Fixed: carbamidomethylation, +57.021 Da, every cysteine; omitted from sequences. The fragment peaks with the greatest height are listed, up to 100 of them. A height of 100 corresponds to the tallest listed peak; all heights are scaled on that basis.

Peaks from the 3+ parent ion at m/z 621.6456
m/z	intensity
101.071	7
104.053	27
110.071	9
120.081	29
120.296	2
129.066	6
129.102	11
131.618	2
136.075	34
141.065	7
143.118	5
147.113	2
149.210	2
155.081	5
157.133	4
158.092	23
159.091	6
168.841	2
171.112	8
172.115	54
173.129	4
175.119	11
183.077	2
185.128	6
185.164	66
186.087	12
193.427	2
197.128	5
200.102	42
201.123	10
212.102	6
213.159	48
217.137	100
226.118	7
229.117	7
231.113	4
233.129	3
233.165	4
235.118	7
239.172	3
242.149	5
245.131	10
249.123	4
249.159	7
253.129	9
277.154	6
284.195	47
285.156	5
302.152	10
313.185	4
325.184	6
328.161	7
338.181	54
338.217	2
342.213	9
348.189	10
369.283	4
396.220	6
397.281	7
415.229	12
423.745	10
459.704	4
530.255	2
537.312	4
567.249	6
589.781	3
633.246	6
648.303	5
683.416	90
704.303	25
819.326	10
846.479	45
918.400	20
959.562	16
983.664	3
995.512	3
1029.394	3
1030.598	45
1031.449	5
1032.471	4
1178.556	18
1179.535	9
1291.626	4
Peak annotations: 101.07 imm. Q | 104.05 imm. M | 110.07 imm. H | 120.08 imm. F | 136.08 imm. Y | 158.09 y1-NH3 | 175.12 y1 | 200.10 int GAA | 217.14 a2 | 242.15 int LGA | 245.13 b2 | 302.15 b3 | 313.19 int AQI | 328.16 int GAAQ | 338.18 y2 | 459.70 y7^2+ | 567.25 y4 | 589.78 y9^2+ | 704.30 y5 | 819.33 y6 | 918.40 y7 | 1178.56 y9 | 1291.63 y10
Best match: MLGAAQIFIVDHNDYR
Assignment confidence: 0.99
Mods: none | Chemical formula: C83H127N23O24S | Theoretical neutral mass: 1861.9145 Da | Explained intensity: 40% | Backbone bonds with an ion: 10 of 15 | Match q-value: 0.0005 | Order not fixed by the main ion series: M1-L2, A4-Q6, F8-I9, N13-D14

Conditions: The protein sample was treated with trypsin for digestion. Measurements were performed with Q Exactive as the instrument. Peaks come from MaxQuant's processed lists, in which most multiply charged fragments are given as 1+.